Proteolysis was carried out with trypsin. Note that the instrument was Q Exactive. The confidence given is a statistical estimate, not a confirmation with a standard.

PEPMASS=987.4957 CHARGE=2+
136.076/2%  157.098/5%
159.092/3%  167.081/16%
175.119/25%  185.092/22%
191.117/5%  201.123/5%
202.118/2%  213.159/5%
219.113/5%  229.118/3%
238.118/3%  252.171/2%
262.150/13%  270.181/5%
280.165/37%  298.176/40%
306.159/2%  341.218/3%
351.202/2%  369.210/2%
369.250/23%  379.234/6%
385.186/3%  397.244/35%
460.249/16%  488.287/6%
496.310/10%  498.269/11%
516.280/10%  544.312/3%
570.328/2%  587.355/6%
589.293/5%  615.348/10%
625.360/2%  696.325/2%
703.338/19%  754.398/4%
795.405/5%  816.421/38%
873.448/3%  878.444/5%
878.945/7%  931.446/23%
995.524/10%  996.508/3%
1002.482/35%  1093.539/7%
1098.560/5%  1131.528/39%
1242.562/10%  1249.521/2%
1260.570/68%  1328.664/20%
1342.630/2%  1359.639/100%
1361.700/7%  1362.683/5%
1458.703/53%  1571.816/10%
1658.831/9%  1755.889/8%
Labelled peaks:
| m/z | ion |
|---|---|
| 175.12 | y1+ +R |
| 460.25 | y4+ +GLD |
| 589.29 | y5+ +E |
| 703.34 | y6+ +N |
| 816.42 | y7+ +I |
| 931.45 | y8+ +D |
| 1002.48 | y9+ +A |
| 1131.53 | y10+ +E |
| 1260.57 | y11+ +E |
| 1359.64 | y12+ +V |
| 1458.70 | y13+ +V |
| 1658.83 | y15+ +SL |
| 1755.89 | y16+ +P |
| 878.44 | y16++ |
| 219.11 | b2+ +FA |
| 516.28 | b5+ +PSL |
| 615.35 | b6+ +V |
| 1242.56 | y11-H2O+ |
| 385.19 | b4-H2O+ |
| 498.27 | b5-H2O+ |
| 191.12 | a2+ |
| 488.29 | a5+ |
| 587.36 | a6+ |
| 157.10 | internal PS-CO |
| 167.08 | internal PS-H2O |
| 185.09 | internal PS |
| 201.12 | internal SL |
| 213.16 | internal LV |
| 229.12 | internal VE |
| 280.17 | internal PSL-H2O |
| 298.18 | internal PSL |
| 397.24 | internal PSLV |
| 496.31 | internal PSLVV |
| 625.36 | internal PSLVVE |
| 878.95 | y16++ isotope |
Best hit: FAPSLVVEEADINEGLDR
How sure: 99%
Chemical formula: C86H136N22O31
Calculated mass: 1972.9742 Da
Precursor error: +1.3 ppm
Share of listed intensity explained: 81%
Bonds covered: 13 of 17
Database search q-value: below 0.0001
Residues whose order the peaks leave open: F1-A2, S4-L5, G15-D17